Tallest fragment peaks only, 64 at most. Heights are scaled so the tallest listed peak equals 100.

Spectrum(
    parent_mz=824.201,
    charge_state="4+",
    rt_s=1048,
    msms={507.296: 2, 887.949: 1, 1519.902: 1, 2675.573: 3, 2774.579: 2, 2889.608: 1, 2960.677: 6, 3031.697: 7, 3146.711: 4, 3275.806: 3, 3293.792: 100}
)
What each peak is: 887.949 -> y16++ | 1519.902 -> b13 | 507.296 -> b13+++ | 2675.573 -> b23 | 2774.579 -> b24 +V | 2889.608 -> b25 +D | 2960.677 -> b26 +A | 3031.697 -> b27 +A | 3146.711 -> b28 +D | 3293.792 -> precursor
Best hit: LRTRIEPIPKTVDPKLYVADQQLVDAADE
How sure: very likely
Chemical formula: C146H241N39O47 | Matched intensity: 97% | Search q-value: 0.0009 | Source protein: ATP-dependent RNA helicase cgh-1 (cgh-1, Q95YF3) | Residues: 399-427 | Organism: Caenorhabditis elegans | Order not fixed by the main ion series: L1-D13, P14-L23

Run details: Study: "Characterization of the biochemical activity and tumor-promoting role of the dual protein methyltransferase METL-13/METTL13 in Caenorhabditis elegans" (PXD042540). Species: Caenorhabditis elegans. Digest: Glu-C.